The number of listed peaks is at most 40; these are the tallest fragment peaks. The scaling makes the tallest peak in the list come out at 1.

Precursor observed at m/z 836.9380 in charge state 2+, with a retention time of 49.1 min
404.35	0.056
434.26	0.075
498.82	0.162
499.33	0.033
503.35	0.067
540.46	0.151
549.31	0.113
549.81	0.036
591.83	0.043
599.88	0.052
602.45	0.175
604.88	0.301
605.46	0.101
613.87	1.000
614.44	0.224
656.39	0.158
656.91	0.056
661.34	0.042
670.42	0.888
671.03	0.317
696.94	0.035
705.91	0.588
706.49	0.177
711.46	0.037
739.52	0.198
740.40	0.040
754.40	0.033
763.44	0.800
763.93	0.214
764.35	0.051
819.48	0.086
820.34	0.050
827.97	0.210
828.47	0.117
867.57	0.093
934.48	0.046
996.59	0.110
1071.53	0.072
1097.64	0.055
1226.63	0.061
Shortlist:
- (+304.21)-VVVHQETEIADE (99%)
Mass error: -1.5 ppm
Matched intensity: 69%
Bonds covered: 11 of 11
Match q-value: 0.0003
Neutral mass: 1671.861 Da
Fragment ions:
m/z 934.48: y8
m/z 1071.53: y9
m/z 404.35: b1
m/z 503.35: b2
m/z 602.45: b3
m/z 739.52: b4
m/z 867.57: b5
m/z 996.59: b6
m/z 498.82: b6²⁺
m/z 1097.64: b7
m/z 549.31: b7²⁺
m/z 1226.63: b8
m/z 613.87: b8²⁺
m/z 670.42: b9²⁺
m/z 705.91: b10²⁺
m/z 763.44: b11²⁺
m/z 540.46: b7-H2O²⁺
m/z 711.46: a4
m/z 827.97: precursor-H2O²⁺
m/z 740.40: b4 iso1

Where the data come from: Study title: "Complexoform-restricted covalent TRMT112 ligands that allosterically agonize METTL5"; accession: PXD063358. Derived from Homo sapiens. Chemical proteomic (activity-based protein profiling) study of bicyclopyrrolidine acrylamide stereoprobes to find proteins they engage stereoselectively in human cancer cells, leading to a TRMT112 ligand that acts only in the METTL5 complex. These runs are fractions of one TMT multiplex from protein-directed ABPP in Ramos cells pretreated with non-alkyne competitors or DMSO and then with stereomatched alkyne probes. Sample details: strain: Ramos; material: cells; extract: streptavidin enrichment of probe-labelled proteins (protein-directed ABPP); method: TMT multiplex, MS3, Orbitrap; multiplexed conditions: DMSO or competitors FWG-1A, FWG-1B, FWG-2A, FWG-2B (50 µM, 3 h) followed by alkyne probes FWG-3A, FWG-3B, FWG-4A, FWG-4B (10 µM, 1 h); fraction: 03. The protease here was trypsin. Fragmentation method: CID. Fragment m/z values are accurate only to about 0.5.